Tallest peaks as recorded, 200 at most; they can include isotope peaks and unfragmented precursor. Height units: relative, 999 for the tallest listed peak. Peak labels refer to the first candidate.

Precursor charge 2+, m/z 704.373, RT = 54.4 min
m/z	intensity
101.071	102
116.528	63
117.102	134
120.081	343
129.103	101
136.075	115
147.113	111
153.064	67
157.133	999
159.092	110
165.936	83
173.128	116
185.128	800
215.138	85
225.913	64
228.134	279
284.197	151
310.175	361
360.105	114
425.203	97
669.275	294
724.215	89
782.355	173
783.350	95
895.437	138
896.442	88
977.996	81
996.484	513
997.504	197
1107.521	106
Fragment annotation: 147.113 y1 +K, 310.175 y2 +Y, 425.203 y3 +D, 669.275 y5 +DE, 782.355 y6 +L, 895.437 y7 +L, 996.484 y8 +T, 185.128 b2 +AI, 284.197 b3 +V, 129.103 y1-H2O, 1107.521 y9-NH3, 157.133 a2, 215.138 internal TL, 228.134 internal VQ, 360.105 internal DED, 101.071 immonium Q, 136.075 immonium Y, 896.442 y7 iso1
First choice: AIVQTLLDEDYK 99%
Modified residues: none
Intensity explained: 76%
Observed mass: 1406.731 Da

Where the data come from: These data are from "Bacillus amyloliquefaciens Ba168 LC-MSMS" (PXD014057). The material is from Bacillus amyloliquefaciens. Sample details: strain: Ba168 (CGMCC 6462); material: culture supernatant proteins; medium: inorganic nitrogen medium (glucose, ammonium sulfate); time: 72 h; extract: ammonium sulfate precipitate, tryptic digest. Digested with trypsin. Which instrument? Q Exactive.